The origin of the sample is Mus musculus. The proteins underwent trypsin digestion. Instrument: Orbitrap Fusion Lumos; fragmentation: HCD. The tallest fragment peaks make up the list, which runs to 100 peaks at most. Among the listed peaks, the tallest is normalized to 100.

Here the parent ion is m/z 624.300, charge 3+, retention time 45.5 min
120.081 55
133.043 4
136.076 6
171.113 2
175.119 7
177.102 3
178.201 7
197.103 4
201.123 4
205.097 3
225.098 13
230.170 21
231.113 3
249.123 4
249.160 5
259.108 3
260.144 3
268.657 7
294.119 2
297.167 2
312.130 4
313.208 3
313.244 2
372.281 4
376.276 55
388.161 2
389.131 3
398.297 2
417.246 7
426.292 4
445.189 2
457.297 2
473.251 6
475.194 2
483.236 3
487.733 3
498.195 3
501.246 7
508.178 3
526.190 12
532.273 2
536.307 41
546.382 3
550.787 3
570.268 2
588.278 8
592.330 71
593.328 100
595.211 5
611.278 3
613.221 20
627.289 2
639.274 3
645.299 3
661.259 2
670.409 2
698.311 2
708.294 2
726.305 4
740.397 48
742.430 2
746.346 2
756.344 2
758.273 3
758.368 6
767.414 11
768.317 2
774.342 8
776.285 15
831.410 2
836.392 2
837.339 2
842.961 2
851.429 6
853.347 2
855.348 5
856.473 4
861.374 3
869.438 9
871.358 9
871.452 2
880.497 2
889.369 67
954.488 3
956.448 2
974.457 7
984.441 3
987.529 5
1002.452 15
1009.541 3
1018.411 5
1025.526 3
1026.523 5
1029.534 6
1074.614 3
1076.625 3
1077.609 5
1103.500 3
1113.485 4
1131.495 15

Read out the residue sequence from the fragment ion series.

A neutral mass of 1869.878 Da follows from the precursor at m/z 624.300 with charge 3+.

With water plus a proton (19.018) as the starting point, the y ladder from the C-terminus reads:
y1 376.276: +357.258 = K(+229.16)
y2 536.307: +160.031 = C(+57.02)
y3 593.328: +57.021 = G
y4 740.397: +147.069 = F
y5 869.438: +129.041 = E
Remaining mass between the last y ion and MH+: 1001.45 = a gap of unknown composition

b ladder, read from the N-terminal end, beginning with a proton (1.007):
b? 501.246: +500.239 = a gap of unknown composition
b? 588.278: +87.032 = S
b? 645.299: +57.021 = G
b? 774.342: +129.043 = E
b? 889.369: +115.027 = D
b? 1002.452: +113.083 = L/I
b? 1131.495: +129.043 = E

Putting the steps together: <gap 500.239>SGEDLEFGC(cam)K(tmt). This is not a full sequence. Mass does not tell L from I, so L stands for either.

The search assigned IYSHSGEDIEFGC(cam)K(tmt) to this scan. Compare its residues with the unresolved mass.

The gap of 500.239 is IYSH, calculated 500.238.
Its calculated mass is 1869.877 Da, and the precursor gives 1869.878.

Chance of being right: 0.99
Ion assignments:
120.081 Imm-F
133.043 Imm-C(cam)
136.076 Imm-Y
177.102 FG-CO internal
197.103 SH-CO internal
205.097 FG internal
225.098 SH internal
230.170 intact tag
249.160 a2
260.144 y2-NH3^2+
268.657 y2^2+
294.119 SHS-H2O internal
297.167 y3^2+
312.130 SHS internal
376.276 y1
388.161 YSH internal
389.131 SGED internal
445.189 b8^2+
473.251 a4
475.194 YSHS internal
483.236 b4-H2O
501.246 b4
536.307 y2
570.268 b5-H2O
588.278 b5
593.328 y3
627.289 b6-H2O
645.299 b6
740.397 y4
746.346 a7
774.342 b7
851.429 y5-H2O
861.374 a8
869.438 y5
871.358 b8-H2O
889.369 b8
974.457 a9
984.441 b9-H2O
1002.452 b9
1103.500 a10
1113.485 b10-H2O
1131.495 b10